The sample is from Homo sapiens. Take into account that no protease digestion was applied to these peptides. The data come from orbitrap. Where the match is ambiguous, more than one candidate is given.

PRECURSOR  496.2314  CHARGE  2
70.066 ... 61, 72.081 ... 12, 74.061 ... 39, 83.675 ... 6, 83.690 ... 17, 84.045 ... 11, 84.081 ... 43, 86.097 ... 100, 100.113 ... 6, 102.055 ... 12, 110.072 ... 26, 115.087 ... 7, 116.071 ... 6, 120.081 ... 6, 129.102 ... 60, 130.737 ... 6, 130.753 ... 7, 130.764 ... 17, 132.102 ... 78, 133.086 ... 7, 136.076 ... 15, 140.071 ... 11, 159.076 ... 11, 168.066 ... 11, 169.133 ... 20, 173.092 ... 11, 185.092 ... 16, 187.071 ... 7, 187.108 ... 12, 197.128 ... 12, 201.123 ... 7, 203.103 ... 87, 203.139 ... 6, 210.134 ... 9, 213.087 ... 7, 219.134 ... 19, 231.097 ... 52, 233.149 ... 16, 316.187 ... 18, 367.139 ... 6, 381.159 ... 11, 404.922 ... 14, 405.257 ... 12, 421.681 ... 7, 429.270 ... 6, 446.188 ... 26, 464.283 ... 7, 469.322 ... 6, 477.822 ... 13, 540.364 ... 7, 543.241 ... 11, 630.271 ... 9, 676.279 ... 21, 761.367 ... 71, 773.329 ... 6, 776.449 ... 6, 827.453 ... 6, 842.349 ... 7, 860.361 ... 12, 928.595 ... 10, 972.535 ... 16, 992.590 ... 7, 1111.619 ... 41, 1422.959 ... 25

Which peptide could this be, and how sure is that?
* TESKDDPSL - confident

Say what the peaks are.
ion	m/z
imm. L/I	86.097
a2+	203.103
y1+	132.102
y7+	761.367
imm. P	70.066
b2+	231.097
imm. K-NH3	84.081
a1+	74.061
int. SKDD	446.188
b6+	676.279
y2+	219.134
y3+	316.187
int. PS	185.092
b8+	860.361
imm. E	102.055
b5-H2O+	543.241
imm. E-H2O	84.045
b8-H2O+	842.349
b8-H2O++	421.681
b2-H2O+	213.087
y2-H2O+	201.123
b7+	773.329